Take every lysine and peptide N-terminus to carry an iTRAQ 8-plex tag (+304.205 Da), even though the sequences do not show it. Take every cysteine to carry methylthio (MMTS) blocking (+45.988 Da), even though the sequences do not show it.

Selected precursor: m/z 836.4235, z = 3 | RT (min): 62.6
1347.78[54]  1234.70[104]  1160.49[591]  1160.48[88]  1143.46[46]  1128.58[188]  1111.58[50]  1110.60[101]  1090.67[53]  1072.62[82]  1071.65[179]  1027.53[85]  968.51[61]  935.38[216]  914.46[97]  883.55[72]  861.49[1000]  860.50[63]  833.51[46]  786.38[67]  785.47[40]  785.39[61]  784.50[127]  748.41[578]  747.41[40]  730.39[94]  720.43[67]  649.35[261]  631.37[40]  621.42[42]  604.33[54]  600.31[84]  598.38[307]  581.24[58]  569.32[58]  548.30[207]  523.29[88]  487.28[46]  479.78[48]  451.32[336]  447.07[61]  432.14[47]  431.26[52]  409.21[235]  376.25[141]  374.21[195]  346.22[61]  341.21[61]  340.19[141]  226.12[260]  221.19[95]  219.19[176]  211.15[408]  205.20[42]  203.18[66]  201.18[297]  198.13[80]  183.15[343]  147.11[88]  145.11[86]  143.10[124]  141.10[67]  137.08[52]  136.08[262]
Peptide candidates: {"AGDTVIPLYIPQCGECK": 0.99}
Mods: only the fixed ones | Formula: C95[13C]14H179N25[15N]2O31S4 | Calculated mass: 2506.2554 Da | Mass error: -2.7 ppm | Matched intensity: 48% | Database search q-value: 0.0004 | Taxon: Homo sapiens
Ion assignments:
  451.32 y1
  600.31 y2
  786.38 y4
  935.38 y5
  1160.49 y7
  376.25 b1
  548.30 b3
  649.35 b4
  748.41 b5
  861.49 b6
  1234.70 b9
  1347.78 b10
  1143.46 y7-NH3
  226.12 internal PQ
  374.21 internal PLY
  432.14 internal PQCG
  136.08 imm. Y

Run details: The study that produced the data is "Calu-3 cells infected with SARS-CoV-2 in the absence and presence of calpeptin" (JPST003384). The sample was obtained from Homo sapiens. Experimental condition: strain: Calu-3; material: cells. The protease here was trypsin. MS instrument: TripleTOF 5600.